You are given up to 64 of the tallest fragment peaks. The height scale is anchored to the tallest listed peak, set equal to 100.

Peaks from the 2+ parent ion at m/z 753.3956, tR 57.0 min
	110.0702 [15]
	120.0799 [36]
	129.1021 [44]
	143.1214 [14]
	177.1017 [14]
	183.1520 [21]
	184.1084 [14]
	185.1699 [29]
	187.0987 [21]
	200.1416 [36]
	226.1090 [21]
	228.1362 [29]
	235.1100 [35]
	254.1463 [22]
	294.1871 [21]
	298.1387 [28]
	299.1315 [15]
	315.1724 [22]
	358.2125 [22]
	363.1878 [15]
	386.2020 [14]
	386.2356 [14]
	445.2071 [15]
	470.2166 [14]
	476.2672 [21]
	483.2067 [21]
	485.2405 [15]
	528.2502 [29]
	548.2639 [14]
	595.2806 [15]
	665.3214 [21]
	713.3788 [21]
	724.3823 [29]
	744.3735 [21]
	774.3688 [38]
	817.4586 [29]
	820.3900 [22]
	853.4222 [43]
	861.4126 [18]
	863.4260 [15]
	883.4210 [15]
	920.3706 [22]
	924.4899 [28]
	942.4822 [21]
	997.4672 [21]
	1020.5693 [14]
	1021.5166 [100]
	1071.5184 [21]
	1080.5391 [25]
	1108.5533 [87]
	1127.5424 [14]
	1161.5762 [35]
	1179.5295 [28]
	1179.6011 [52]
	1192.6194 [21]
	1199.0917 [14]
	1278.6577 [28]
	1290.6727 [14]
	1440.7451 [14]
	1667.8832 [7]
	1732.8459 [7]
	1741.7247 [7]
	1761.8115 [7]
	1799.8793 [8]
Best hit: GGLVASPAEFTIDTK [very high]
Mods: none
Theoretical neutral mass: 1504.7773 Da
Precursor mass error: -0.4 ppm
Bond coverage: 8 of 14
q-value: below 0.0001
Marked peaks:
* 120.0799 = immonium F
* 129.1021 = y1-H2O
* 200.1416 = a3
* 228.1362 = b3
* 298.1387 = int(PAE)
* 363.1878 = y3
* 445.2071 = int(PAEF)
* 476.2672 = y4
* 724.3823 = y6
* 853.4222 = y7
* 1021.5166 = y9
* 1108.5533 = y10
* 1161.5762 = y11-H2O
* 1179.6011 = y11
* 1278.6577 = y12

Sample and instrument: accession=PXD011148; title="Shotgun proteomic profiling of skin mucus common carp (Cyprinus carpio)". The biological source of the sample is Cyprinus carpio. Sample details: material: skin mucus; treatment: Ichthyophthirius multifiliis exposure by cohabitation; time: 9 days post-exposure; group: exposed 9 days. Digestion: trypsin. Instrument of acquisition: TripleTOF 5600.